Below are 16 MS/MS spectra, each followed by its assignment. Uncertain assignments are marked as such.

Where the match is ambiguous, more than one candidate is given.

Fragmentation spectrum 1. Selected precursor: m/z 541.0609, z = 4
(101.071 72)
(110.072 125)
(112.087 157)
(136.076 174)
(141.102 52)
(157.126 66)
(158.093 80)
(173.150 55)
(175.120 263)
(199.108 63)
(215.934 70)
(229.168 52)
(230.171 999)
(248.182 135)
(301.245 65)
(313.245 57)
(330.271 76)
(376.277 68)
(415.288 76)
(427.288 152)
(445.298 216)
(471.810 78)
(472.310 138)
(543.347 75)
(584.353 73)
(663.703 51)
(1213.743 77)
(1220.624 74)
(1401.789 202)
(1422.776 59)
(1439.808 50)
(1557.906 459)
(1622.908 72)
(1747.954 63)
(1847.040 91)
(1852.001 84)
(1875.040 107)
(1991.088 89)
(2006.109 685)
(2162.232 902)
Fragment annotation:
* 101.071 = immonium Q
* 112.087 = immonium R-NH3
* 136.076 = immonium Y
* 158.093 = y1-NH3
* 175.120 = y1
* 230.171 = tag ion
* 415.288 = b2
* 472.310 = b3
* 543.347 = b4
* 584.353 = y5
* 1220.624 = b9
First choice: GK(+229.16)GAYQDRDK(+229.16)PAQIR
ID confidence: 90%
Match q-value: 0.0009
Neutral mass: 2160.214 Da

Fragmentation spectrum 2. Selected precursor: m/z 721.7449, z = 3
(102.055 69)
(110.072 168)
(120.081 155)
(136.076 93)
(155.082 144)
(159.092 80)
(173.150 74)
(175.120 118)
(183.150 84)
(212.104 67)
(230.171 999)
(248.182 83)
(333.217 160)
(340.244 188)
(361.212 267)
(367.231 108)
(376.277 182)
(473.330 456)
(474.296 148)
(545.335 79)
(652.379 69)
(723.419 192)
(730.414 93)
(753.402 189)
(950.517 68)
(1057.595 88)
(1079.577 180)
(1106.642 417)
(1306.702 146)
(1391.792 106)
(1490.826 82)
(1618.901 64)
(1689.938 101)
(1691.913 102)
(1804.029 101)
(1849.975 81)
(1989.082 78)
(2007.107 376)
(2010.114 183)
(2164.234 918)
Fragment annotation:
* 102.055 = immonium E
* 230.171 = tag ion
* 333.217 = a1
* 361.212 = b1
* 376.277 = y1
* 473.330 = y2
* 474.296 = b2
* 545.335 = b3
* 730.414 = b5
* 1079.577 = b8
* 1306.702 = b10
* 1490.826 = b12
* 1618.901 = y13
* 1689.938 = y14
First choice: (+229.16)-MIAGQVLDINLAAEPK(+229.16) and a sodium ion in place of a proton (+21.982 Da), position not fixed by the fragments
ID confidence: 90%
Neutral mass: 2162.213 Da

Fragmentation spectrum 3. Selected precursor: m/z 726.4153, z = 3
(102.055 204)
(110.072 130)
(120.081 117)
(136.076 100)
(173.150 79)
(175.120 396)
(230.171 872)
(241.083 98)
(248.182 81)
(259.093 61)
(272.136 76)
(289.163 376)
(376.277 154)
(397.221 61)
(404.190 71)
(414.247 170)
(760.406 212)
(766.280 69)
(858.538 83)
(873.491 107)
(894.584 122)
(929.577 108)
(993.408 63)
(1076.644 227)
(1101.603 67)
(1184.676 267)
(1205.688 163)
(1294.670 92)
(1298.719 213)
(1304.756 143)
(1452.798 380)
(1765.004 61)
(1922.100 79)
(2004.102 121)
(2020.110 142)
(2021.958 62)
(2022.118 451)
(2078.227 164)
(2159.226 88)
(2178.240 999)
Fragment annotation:
* 102.055 = immonium E
* 120.081 = immonium F
* 175.120 = y1
* 230.171 = tag ion
* 397.221 = y4-NH3
* 414.247 = y4
* 760.406 = b5
* 858.538 = y6
* 873.491 = b6
* 929.577 = y7
* 1076.644 = y8
* 1101.603 = b8
* 1205.688 = y9
* 1304.756 = y10
First choice: (+229.16)-STGK(+100.02)GIVEFASK(+229.16)PAAR
ID confidence: 85%
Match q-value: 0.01
Neutral mass: 2176.224 Da

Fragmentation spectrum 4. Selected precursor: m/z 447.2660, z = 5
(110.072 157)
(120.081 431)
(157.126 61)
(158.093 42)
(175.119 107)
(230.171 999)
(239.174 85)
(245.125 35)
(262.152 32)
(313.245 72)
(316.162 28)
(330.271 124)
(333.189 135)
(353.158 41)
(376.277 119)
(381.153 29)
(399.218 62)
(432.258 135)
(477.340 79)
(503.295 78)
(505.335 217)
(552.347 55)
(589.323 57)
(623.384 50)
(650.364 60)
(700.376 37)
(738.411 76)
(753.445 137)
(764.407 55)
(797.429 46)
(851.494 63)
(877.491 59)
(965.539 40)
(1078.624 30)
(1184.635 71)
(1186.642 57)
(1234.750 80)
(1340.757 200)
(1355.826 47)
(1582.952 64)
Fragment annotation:
* 110.072 = immonium H
* 120.081 = immonium F
* 158.093 = y1-NH3
* 175.119 = y1
* 230.171 = tag ion
* 245.125 = y2-NH3
* 262.152 = y2
* 316.162 = y3-NH3
* 330.271 = a1
* 333.189 = y3
* 381.153 = DAGH internal
* 432.258 = y4
* 477.340 = a2
* 503.295 = y5
* 505.335 = b2
* 552.347 = GHK(+229.16) internal
* 623.384 = AGHK(+229.16) internal
* 650.364 = y6
* 764.407 = y7
* 877.491 = y8
* 1234.750 = y9
* 1355.826 = b8
* 1582.952 = b10
First choice: (+229.16)-KFLDAGHK(+229.16)LNFAVASR
ID confidence: 80%
Other contenders: K(+229.16)FLDAGHK(+229.16)LNFAVASR (confidence 20%)
The site of the modification is ambiguous.
Neutral mass: 2231.294 Da

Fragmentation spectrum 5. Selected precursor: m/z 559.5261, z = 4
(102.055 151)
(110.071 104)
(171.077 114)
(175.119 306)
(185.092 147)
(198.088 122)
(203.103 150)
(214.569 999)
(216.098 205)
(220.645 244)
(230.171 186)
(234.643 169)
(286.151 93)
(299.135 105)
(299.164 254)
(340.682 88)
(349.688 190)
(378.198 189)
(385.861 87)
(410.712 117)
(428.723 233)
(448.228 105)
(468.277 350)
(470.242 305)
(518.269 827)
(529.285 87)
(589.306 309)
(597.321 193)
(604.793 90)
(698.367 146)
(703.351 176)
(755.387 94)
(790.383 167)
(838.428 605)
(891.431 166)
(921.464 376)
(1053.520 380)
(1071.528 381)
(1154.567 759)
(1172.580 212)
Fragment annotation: no assignments
First choice: no peptide assigned
Neutral mass: 2234.075 Da

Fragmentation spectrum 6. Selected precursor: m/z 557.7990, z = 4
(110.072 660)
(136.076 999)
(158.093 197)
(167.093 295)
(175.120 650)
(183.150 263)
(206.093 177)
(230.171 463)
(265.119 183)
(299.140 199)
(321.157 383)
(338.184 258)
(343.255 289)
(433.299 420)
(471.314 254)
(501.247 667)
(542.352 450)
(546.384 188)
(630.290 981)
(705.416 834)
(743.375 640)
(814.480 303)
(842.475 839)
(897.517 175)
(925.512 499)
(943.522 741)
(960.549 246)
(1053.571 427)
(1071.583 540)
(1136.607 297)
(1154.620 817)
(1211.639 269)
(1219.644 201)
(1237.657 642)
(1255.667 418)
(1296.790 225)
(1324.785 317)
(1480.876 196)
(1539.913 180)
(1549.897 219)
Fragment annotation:
* 110.072 = immonium H
* 136.076 = immonium Y
* 158.093 = y1-NH3
* 175.120 = y1
* 230.171 = tag ion
* 321.157 = y2-NH3
* 338.184 = y2
* 343.255 = b1
* 471.314 = b2
* 501.247 = y3
* 542.352 = b3
* 630.290 = y4
* 705.416 = b4
* 743.375 = y5
* 814.480 = a5
* 842.475 = b5
* 925.512 = b6-H2O
* 943.522 = b6
* 1053.571 = b7-H2O
* 1071.583 = b7
* 1154.620 = b8-H2O
* 1255.667 = b9-H2O
First choice: (+229.16)-LQAYHTQTTPLIEYYR as its M+2 isotope
ID confidence: 99%
Neutral mass: 2227.167 Da (M+2 peak)

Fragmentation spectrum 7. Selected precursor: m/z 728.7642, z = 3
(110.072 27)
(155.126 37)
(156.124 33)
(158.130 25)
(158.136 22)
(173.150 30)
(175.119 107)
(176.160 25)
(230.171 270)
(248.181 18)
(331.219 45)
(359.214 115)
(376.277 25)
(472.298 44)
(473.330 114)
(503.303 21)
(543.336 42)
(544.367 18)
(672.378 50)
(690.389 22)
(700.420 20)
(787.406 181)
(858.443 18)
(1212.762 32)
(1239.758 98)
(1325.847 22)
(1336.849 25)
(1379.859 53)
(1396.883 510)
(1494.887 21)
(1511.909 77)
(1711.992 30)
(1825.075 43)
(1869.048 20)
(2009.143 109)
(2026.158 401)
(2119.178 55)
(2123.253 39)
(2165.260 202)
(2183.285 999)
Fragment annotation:
* 110.072 = immonium H
* 175.119 = y1
* 230.171 = tag ion
* 359.214 = b1
* 472.298 = b2
* 543.336 = b3
* 672.378 = b4
* 787.406 = b5
* 858.443 = b6
* 1212.762 = y6
* 1325.847 = y7
* 1379.859 = y8-NH3
* 1396.883 = y8
* 1494.887 = y9-NH3
* 1511.909 = y9
* 1711.992 = y11
* 1825.075 = y12
* 2183.285 = precursor
First choice: (+229.16)-EIAEN(+0.98)ALGK(+229.16)HK(+229.16)ER as its M+1 isotope
ID confidence: 90%
Neutral mass: 2183.271 Da (M+1 peak)

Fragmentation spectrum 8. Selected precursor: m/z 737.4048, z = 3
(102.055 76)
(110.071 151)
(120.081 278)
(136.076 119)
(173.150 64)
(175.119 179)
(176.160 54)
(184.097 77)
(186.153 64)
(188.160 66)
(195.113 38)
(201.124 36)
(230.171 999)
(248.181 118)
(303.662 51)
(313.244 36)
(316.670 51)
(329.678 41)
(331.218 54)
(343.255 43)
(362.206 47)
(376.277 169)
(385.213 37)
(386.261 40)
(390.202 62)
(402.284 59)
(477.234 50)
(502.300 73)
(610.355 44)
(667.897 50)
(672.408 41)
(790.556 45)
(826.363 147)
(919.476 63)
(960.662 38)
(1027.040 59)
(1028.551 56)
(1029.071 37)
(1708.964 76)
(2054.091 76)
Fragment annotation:
* 102.055 = immonium E
* 120.081 = immonium F
* 230.171 = tag ion
* 362.206 = a1
* 376.277 = y1
* 390.202 = b1
* 477.234 = b2
* 790.556 = y3
* 826.363 = b5
* 960.662 = y5
First choice: (+229.16)-C(+57.02)SFSDFFEGIGK(+229.16)K(+229.16) as its M+1 isotope
ID confidence: 99%
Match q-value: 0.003
Neutral mass: 2209.193 Da (M+1 peak)

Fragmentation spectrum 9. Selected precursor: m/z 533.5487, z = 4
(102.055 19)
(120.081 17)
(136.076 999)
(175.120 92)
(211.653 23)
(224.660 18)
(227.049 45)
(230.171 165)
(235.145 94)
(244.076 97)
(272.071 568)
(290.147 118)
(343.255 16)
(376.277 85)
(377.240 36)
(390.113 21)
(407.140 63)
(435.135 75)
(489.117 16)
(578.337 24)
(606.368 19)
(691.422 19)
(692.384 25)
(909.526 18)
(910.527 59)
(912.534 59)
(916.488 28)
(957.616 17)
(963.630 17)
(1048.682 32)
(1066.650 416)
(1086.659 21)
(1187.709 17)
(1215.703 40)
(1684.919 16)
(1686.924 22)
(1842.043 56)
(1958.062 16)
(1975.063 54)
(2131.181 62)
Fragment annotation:
* 102.055 = immonium E
* 175.120 = y1
* 230.171 = tag ion
* 290.147 = y2
* 343.255 = b1
* 916.488 = y7
* 957.616 = b4
* 1086.659 = b5
* 1187.709 = a6
* 1215.703 = b6
* 1842.043 = b11
* 2131.181 = precursor
First choice: (+229.16)-LQEK(+229.16)EELRELN(+0.98)DR
ID confidence: 70%
Neutral mass: 2130.166 Da

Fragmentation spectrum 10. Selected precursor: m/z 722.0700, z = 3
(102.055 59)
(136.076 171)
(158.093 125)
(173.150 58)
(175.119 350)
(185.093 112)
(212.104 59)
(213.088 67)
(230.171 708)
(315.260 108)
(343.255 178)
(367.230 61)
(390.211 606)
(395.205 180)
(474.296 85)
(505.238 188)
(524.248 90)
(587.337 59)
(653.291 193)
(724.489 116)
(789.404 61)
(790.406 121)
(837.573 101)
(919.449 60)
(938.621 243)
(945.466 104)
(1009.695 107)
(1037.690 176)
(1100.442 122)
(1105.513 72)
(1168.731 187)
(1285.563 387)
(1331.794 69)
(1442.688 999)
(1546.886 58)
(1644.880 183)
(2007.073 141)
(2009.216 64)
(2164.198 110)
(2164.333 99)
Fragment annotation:
* 136.076 = immonium Y
* 158.093 = y1-NH3
* 175.119 = y1
* 230.171 = tag ion
* 367.230 = b1
* 390.211 = y4
* 505.238 = y5
* 724.489 = b2
* 837.573 = b3
* 938.621 = b4
* 1009.695 = a5
* 1037.690 = b5
* 1168.731 = b6
* 1331.794 = b7
* 1546.886 = b9
* 2164.198 = precursor
First choice: (+229.16)-HK(+229.16)LTVMYSQIN(+0.98)GASR
ID confidence: 99%
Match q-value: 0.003
Neutral mass: 2163.188 Da

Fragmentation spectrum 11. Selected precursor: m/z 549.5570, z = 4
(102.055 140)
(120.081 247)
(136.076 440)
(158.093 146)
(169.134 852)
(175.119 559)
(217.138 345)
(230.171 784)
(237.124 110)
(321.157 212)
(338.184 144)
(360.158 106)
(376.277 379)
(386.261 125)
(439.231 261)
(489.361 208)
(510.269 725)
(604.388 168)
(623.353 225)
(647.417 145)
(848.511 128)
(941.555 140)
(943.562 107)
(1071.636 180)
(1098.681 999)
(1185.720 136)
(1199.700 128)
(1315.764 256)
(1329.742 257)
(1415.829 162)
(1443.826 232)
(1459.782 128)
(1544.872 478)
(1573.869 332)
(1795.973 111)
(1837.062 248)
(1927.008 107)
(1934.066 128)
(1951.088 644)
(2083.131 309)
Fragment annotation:
* 102.055 = immonium E
* 136.076 = immonium Y
* 158.093 = y1-NH3
* 175.119 = y1
* 217.138 = a2
* 230.171 = tag ion
* 321.157 = y2-NH3
* 338.184 = y2
* 360.158 = b3
* 439.231 = y3
* 510.269 = y4
* 623.353 = y5
* 1315.764 = b9
* 1415.829 = a10
* 1443.826 = b10
* 1934.066 = y14-NH3
* 1951.088 = y14
First choice: LMDIK(+229.16)SRLEQEIATYR
ID confidence: 99%
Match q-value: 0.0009
Neutral mass: 2194.199 Da

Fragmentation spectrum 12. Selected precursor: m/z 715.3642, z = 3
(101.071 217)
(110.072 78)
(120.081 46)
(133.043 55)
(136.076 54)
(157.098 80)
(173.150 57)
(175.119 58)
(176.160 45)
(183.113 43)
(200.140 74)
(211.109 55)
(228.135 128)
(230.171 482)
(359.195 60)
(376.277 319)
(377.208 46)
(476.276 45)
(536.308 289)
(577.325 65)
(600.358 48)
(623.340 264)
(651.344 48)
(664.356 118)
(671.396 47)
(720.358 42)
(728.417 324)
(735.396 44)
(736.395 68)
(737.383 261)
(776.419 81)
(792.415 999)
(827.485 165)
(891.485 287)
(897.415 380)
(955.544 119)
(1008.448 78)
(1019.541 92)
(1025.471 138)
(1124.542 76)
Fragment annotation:
* 101.071 = immonium Q
* 133.043 = immonium C(cam)
* 157.098 = GV internal
* 200.140 = VQ-CO internal
* 228.135 = VQ internal
* 230.171 = tag ion
* 359.195 = VTSA internal
* 376.277 = y1
* 377.208 = b1
* 476.276 = b2
* 536.308 = y2
* 577.325 = b3
* 600.358 = b4-CH4SO
* 623.340 = y3
* 664.356 = b4
* 671.396 = b5-CH4SO
* 720.358 = y4-NH3
* 728.417 = b6-CH4SO
* 735.396 = b5
* 736.395 = b5 isotope
* 737.383 = y4
* 792.415 = b6
* 827.485 = b7-CH4SO
* 891.485 = b7
* 897.415 = y5
* 955.544 = b8-CH4SO
* 1008.448 = y6-NH3
* 1019.541 = b8
* 1025.471 = y6
* 1124.542 = y7
First choice: (+229.16)-M(+15.99)VTSAGVQVQC(+57.02)NSC(+57.02)K(+229.16) as its M+1 isotope
ID confidence: 99%
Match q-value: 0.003
Neutral mass: 2143.071 Da (M+1 peak)

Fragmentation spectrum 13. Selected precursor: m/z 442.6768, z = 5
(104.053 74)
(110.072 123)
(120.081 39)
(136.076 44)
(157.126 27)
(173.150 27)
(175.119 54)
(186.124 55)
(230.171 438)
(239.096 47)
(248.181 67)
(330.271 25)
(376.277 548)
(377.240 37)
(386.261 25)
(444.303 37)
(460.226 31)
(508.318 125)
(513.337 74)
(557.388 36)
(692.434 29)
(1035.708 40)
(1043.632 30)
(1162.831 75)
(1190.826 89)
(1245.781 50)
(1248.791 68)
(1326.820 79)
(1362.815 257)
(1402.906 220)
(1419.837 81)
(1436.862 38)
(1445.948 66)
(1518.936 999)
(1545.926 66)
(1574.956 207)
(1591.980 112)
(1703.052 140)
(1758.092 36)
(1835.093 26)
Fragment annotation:
* 104.053 = immonium M
* 120.081 = immonium F
* 230.171 = tag ion
* 376.277 = y1
* 1703.052 = b9
First choice: FVK(+229.16)K(+229.16)PDDGK(+229.16)MK(+229.16)
ID confidence: 35%
Neutral mass: 2208.348 Da

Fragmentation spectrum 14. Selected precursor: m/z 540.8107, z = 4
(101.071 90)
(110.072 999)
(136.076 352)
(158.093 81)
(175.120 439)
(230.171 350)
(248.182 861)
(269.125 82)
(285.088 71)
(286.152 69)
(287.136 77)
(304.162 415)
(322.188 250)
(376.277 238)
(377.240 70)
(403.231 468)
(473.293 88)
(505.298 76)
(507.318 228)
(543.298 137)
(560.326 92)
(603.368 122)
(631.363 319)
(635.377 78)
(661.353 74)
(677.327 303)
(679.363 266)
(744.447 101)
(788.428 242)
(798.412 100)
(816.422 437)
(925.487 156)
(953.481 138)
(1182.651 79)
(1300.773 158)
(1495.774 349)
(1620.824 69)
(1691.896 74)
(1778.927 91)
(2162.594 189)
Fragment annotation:
* 101.071 = immonium Q
* 230.171 = tag ion
* 376.277 = y1
* 473.293 = b2
* 507.318 = y2
* 543.298 = b3-NH3
* 560.326 = b3
* 603.368 = a4
* 631.363 = b4
* 635.377 = y3
* 744.447 = b5
First choice: K(+229.16)DSAIQQQVANLQMK(+229.16)
ID confidence: 70%
Other contenders: (+229.16)-KDSAIQQQVANLQMK(+229.16) (confidence 15%)
The site of the modification is ambiguous.
Neutral mass: 2159.214 Da

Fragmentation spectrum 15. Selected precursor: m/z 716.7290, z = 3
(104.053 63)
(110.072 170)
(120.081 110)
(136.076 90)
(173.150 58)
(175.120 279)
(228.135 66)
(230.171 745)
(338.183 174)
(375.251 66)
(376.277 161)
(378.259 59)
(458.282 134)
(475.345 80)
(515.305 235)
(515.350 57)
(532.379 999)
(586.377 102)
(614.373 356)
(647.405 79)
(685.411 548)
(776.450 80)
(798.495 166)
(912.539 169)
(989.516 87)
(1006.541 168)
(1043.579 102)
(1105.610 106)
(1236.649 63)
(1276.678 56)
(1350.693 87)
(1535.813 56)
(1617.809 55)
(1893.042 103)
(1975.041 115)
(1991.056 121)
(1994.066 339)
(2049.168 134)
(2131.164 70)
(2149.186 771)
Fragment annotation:
* 104.053 = immonium M
* 175.120 = y1
* 228.135 = IN internal
* 230.171 = tag ion
* 458.282 = b1
* 515.305 = b2
* 515.350 = y2-NH3
* 532.379 = y2
* 586.377 = a3
* 614.373 = b3
* 647.405 = y3
* 685.411 = b4
* 776.450 = y4
* 798.495 = b5
* 912.539 = b6
* 989.516 = y6-NH3
* 1006.541 = y6
* 1043.579 = b7
* 1105.610 = y7
* 1236.649 = y8
* 1350.693 = y9
First choice: (+229.16)-K(+100.02)GVAINMVTEEDK(+229.16)R
ID confidence: 90%
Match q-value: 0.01
Neutral mass: 2147.165 Da

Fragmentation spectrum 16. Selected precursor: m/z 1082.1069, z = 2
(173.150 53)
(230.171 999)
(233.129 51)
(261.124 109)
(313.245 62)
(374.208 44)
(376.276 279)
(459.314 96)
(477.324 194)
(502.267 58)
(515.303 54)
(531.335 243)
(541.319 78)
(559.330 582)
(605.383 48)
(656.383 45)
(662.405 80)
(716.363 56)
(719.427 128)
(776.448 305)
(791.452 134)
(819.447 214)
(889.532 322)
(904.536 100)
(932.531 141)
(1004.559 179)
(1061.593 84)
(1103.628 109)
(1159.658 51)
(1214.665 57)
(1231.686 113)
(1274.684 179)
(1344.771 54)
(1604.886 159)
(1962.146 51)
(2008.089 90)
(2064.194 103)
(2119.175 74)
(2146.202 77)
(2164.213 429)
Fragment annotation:
* 230.171 = tag ion
* 233.129 = PY-CO internal
* 261.124 = PY internal
* 374.208 = PYI internal
* 376.276 = y1
* 459.314 = y2-H2O
* 477.324 = y2
* 502.267 = PYIQ internal
* 531.335 = a2
* 541.319 = b2-H2O
* 559.330 = b2
* 605.383 = y3
* 656.383 = b3
* 662.405 = y4
* 716.363 = PYIQVD internal
* 719.427 = y5
* 776.448 = y6
* 791.452 = a4
* 819.447 = b4
* 889.532 = y7
* 904.536 = a5
* 932.531 = b5
* 1004.559 = y8
* 1103.628 = y9
* 1159.658 = b7
* 1214.665 = y10-NH3
* 1231.686 = y10
* 1274.684 = b8
* 1344.771 = y11
* 1604.886 = y13
First choice: (+229.16)-TK(+100.02)PYIQVDIGGGQTK(+229.16)
ID confidence: 90%
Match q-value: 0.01
Neutral mass: 2162.199 Da

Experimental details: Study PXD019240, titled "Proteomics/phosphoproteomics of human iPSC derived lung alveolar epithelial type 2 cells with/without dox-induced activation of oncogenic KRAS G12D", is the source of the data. The sample material stems from Homo sapiens. Enzyme used for proteolysis: trypsin. The data come from Q Exactive HF-X. Charge deconvolution was applied to those fragments whose charge was readable.